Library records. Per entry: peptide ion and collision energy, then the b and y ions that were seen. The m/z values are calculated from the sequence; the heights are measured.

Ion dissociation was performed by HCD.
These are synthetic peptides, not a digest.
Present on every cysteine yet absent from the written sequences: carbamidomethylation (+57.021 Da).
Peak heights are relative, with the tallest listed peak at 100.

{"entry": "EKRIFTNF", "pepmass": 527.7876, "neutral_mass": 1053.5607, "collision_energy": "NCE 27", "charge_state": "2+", "peakList": {"166.086": [78, "y1"], "280.129": [44, "y2"], "381.177": [11, "y3"], "388.227": [11, "b6^2"], "414.246": [22, "b3"], "445.248": [100, "b7^2"], "463.266": [22, "y7^2"], "674.398": [44, "b5"], "775.446": [33, "b6"], "889.489": [56, "b7"]}}

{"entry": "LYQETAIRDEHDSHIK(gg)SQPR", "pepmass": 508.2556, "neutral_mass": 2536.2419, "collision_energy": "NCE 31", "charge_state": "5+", "peakList": {"175.119": [4, "y1"], "272.172": [10, "y2"], "277.155": [9, "b2"], "400.230": [6, "y3"], "421.746": [12, "y6^2"], "440.225": [8, "y10^3"], "483.239": [16, "y11^3"], "487.262": [24, "y4"], "488.267": [4, "b8^2"], "533.791": [43, "y8^2"], "573.615": [8, "y13^3"], "591.305": [18, "y9^2"], "611.310": [23, "y14^3"], "634.989": [24, "y15^3"], "659.834": [7, "y10^2"], "668.672": [66, "y16^3"], "706.341": [14, "b6"], "711.686": [100, "y17^3"], "724.355": [5, "y11^2"], "729.400": [27, "y5"], "754.372": [35, "y18^3"], "842.484": [13, "y6"]}}

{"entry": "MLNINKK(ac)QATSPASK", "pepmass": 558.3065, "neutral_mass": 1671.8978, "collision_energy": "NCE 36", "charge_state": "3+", "peakList": {"147.113": [15, "y1"], "234.145": [46, "y2"], "245.132": [42, "b2"], "305.182": [9, "y3"], "359.175": [26, "b3"], "402.235": [100, "y4"], "472.259": [3, "b4"], "480.261": [4, "y9^2"], "489.267": [37, "y5"], "544.309": [21, "y10^2"], "590.314": [36, "y6"], "592.826": [12, "b10^2"], "601.330": [41, "y11^2"], "657.872": [20, "y12^2"], "661.352": [51, "y7"], "714.397": [3, "b6"], "714.894": [45, "y13^2"], "720.387": [4, "b13^2"], "771.436": [19, "y14^2"], "789.410": [36, "y8"], "884.502": [3, "b7"], "959.516": [47, "y9"], "1087.611": [15, "y10"], "1184.646": [4, "b10"], "1201.654": [17, "y11"], "1314.738": [2, "y12"]}}

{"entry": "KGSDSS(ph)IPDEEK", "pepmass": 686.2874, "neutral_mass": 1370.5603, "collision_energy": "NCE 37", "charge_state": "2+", "peakList": {"147.113": [29, "y1"], "186.124": [8, "b2"], "273.156": [4, "b3"], "276.155": [22, "y2"], "388.183": [22, "b4"], "405.198": [14, "y3"], "475.215": [4, "b5"], "520.225": [10, "y4"], "617.278": [100, "y5"], "642.213": [1, "b6"], "730.362": [8, "y6"], "755.297": [2, "b7"], "967.377": [4, "b9"], "1096.419": [2, "b10"], "1243.473": [2, "y11"]}}

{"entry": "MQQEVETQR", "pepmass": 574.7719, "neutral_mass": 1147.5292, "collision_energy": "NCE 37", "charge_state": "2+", "peakList": {"175.119": [23, "y1"], "260.106": [47, "b2"], "303.178": [10, "y2"], "388.165": [8, "b3"], "404.225": [41, "y3"], "517.208": [3, "b4"], "533.268": [52, "y4"], "632.336": [61, "y5"], "761.379": [60, "y6"], "889.437": [100, "y7"], "1017.496": [8, "y8"]}}

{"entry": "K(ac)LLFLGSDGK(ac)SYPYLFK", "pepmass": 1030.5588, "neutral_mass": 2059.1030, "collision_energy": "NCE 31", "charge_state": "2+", "peakList": {"147.113": [7, "y1"], "284.197": [99, "b2"], "294.181": [20, "y2"], "397.281": [100, "b3"], "407.265": [14, "y3"], "544.349": [26, "b4"], "570.329": [4, "y4"], "657.433": [5, "b5"], "667.381": [95, "y5"], "714.455": [2, "b6"], "830.445": [17, "y6"], "917.477": [21, "y7"], "1087.582": [3, "y8"], "1144.604": [16, "y9"], "1259.631": [8, "y10"], "1346.663": [10, "y11"], "1393.736": [2, "b12"], "1403.684": [46, "y12"], "1516.768": [19, "y13"], "1663.837": [11, "y14"], "1776.921": [4, "y15"]}}

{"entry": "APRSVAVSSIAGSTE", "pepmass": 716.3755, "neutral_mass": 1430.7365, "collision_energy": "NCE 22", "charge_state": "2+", "peakList": {"148.060": [13, "y1"], "249.108": [100, "y2"], "325.198": [4, "b3"], "336.140": [28, "y3"], "393.162": [40, "y4"], "412.230": [2, "b4"], "428.238": [7, "b9^2"], "464.199": [93, "y5"], "484.780": [21, "b10^2"], "511.299": [22, "b5"], "520.298": [38, "b11^2"], "548.809": [45, "b12^2"], "577.283": [15, "y6"], "582.336": [19, "b6"], "592.325": [42, "b13^2"], "642.849": [27, "b14^2"], "664.315": [12, "y7"], "680.857": [5, "y14^2"], "681.404": [73, "b7"], "751.347": [36, "y8"], "768.436": [19, "b8"], "850.415": [7, "y9"], "855.468": [20, "b9"], "921.452": [5, "y10"], "968.552": [87, "b10"], "1039.589": [73, "b11"], "1096.611": [30, "b12"], "1183.643": [41, "b13"], "1284.691": [2, "b14"]}}

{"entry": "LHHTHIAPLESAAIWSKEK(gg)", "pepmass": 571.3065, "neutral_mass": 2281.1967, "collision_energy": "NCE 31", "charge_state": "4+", "peakList": {"251.150": [20, "b2"], "261.156": [12, "y1"], "313.662": [5, "b5^2"], "370.204": [7, "b6^2"], "390.198": [9, "y2"], "396.206": [13, "y5^2"], "405.722": [16, "b7^2"], "452.748": [3, "y6^2"], "454.248": [12, "b8^2"], "489.257": [2, "b4"], "510.791": [16, "b9^2"], "518.293": [24, "y3"], "575.312": [41, "b10^2"], "605.325": [69, "y4"], "618.828": [56, "b11^2"], "626.316": [7, "b5"], "654.346": [47, "b12^2"], "689.865": [70, "b13^2"], "736.891": [5, "y12^2"], "739.400": [9, "b6"], "746.407": [7, "b14^2"], "791.405": [100, "y5"], "810.437": [36, "b7"], "904.489": [16, "y6"], "975.526": [7, "y7"], "1020.574": [4, "b9"], "1378.723": [3, "b13"]}}

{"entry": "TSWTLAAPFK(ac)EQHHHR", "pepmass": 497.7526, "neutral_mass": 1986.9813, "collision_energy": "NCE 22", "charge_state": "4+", "peakList": {"175.119": [1, "y1"], "189.087": [7, "b2"], "312.178": [1, "y2"], "375.166": [1, "b3"], "419.879": [74, "y9^3"], "443.558": [11, "y10^3"], "467.237": [1, "y11^3"], "476.214": [3, "b4"], "504.932": [2, "y12^3"], "507.255": [5, "y7^2"], "538.615": [3, "y13^3"], "580.789": [9, "y8^2"], "589.298": [4, "b5"], "600.641": [10, "y14^3"], "629.315": [100, "y9^2"], "660.335": [12, "b6"], "664.834": [14, "y10^2"], "700.353": [20, "y11^2"], "714.354": [1, "y5"], "731.372": [2, "b7"], "756.895": [10, "y12^2"], "807.418": [4, "y13^2"]}}

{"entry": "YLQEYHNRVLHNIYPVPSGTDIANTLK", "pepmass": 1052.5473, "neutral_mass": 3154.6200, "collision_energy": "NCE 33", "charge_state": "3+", "peakList": {"147.113": [16, "y1"], "260.197": [5, "y2"], "277.155": [11, "b2"], "361.245": [7, "y3"], "405.213": [12, "b3"], "475.287": [9, "y4"], "534.256": [6, "b4"], "546.325": [16, "y5"], "552.765": [8, "b8^2"], "558.798": [8, "y11^2"], "602.299": [9, "b9^2"], "658.841": [14, "b10^2"], "659.409": [16, "y6"], "727.370": [36, "b11^2"], "784.392": [100, "b12^2"], "834.378": [7, "b6"], "840.934": [20, "b13^2"], "922.466": [25, "b14^2"], "932.505": [12, "y9"], "1020.526": [13, "b16^2"], "1116.589": [68, "y11"], "1215.658": [7, "y12"], "1312.711": [35, "y13"], "1316.675": [26, "b10"], "1567.776": [11, "b12"]}}

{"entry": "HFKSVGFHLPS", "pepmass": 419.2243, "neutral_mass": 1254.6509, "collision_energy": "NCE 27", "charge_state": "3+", "peakList": {"106.050": [5, "y1"], "203.103": [100, "y2"], "250.634": [2, "b4^2"], "285.135": [13, "b2"], "300.169": [2, "b5^2"], "316.187": [4, "y3"], "402.214": [1, "b7^2"], "470.743": [79, "b8^2"], "486.269": [1, "y9^2"], "527.285": [68, "b9^2"], "559.803": [1, "y10^2"], "600.314": [1, "y5"], "656.352": [3, "b6"], "657.336": [5, "y6"], "803.420": [6, "b7"]}}

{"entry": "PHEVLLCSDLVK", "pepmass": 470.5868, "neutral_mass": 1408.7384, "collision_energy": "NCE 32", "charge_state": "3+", "peakList": {"147.113": [49, "y1"], "235.119": [59, "b2"], "246.181": [19, "y2"], "288.661": [2, "b5^2"], "359.265": [13, "y3"], "361.181": [10, "y6^2"], "364.162": [44, "b3"], "417.723": [4, "y7^2"], "463.230": [92, "b4"], "474.292": [11, "y4"], "561.324": [54, "y5"], "576.314": [100, "b5"], "689.398": [20, "b6"], "721.355": [95, "y6"], "834.439": [22, "y7"], "947.523": [1, "y8"], "1051.488": [1, "b9"]}}